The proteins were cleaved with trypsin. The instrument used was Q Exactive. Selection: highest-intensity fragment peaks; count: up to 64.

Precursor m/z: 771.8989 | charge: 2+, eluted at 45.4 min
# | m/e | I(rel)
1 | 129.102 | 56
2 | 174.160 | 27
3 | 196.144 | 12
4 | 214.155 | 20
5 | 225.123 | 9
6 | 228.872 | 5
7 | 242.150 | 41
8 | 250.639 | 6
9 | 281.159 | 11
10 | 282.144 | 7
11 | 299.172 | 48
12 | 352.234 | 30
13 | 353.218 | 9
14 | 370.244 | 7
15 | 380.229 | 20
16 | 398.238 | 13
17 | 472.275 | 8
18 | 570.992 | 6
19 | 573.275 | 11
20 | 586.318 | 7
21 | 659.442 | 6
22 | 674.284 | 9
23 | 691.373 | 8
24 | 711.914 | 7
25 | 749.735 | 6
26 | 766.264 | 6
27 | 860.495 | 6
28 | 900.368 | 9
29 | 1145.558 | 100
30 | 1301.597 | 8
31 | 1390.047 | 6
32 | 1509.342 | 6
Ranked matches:
1) QLGVPGGFSNNPEVK, probability 0.90
Mods: none
Calculated mass: 1541.7838 Da
Error: -0.4 ppm
Explained intensity: 68%
Neutral mass: 1541.783 Da
Residues whose order the peaks leave open: Q1-L2, P5-N10, P12-K15
Identified fragments:
y11 1145.56
y1-H2O 129.10
b3 299.17
b2 242.15
b4-H2O 380.23
a2 214.16
b4 398.24
y11++ 573.28
b3-H2O 281.16
b2-NH3 225.12
y4 472.28
a4 370.24
b3-NH3 282.14
y5 586.32